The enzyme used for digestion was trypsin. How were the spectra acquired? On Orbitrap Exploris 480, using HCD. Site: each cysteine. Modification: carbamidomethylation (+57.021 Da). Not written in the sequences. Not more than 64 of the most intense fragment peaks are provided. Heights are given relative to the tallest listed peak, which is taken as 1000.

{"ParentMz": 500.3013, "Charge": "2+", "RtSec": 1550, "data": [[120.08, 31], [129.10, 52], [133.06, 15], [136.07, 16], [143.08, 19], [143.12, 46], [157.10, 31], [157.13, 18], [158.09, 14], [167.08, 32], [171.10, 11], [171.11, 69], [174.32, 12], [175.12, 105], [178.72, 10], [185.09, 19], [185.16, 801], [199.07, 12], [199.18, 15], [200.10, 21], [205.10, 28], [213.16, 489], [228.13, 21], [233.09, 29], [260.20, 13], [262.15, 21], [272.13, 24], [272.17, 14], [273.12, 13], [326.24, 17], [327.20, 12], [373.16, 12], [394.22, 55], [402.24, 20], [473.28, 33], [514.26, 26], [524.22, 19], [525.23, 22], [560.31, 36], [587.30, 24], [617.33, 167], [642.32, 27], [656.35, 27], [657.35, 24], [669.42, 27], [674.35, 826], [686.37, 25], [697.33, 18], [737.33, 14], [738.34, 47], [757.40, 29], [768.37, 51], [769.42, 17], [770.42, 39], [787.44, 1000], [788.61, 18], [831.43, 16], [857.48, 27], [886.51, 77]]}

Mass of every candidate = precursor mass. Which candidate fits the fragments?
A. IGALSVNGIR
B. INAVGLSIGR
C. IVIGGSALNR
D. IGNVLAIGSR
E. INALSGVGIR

Option C: IVIGGSALNR. Matched fragment ions of the b and y series: 3 for A, 3 for B, 11 for C, 4 for D and 3 for E.

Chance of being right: 99%
Fragment ions:
  787.44 y8
  674.35 y7
  185.16 a2
  213.16 b2
  617.33 y6
  175.12 y1
  886.51 y9
  171.11 int(IG)
  394.22 y8(2+)
  143.12 int(IG-CO)
  770.42 y8-NH3
  560.31 y5
  473.28 y4
  272.13 y2-NH3
  228.13 int(LN)
  402.24 y3
  769.42 y8-H2O
  326.24 b3
  158.09 y1-NH3
  273.12 int(GGSA)
  327.20 int(VIGG)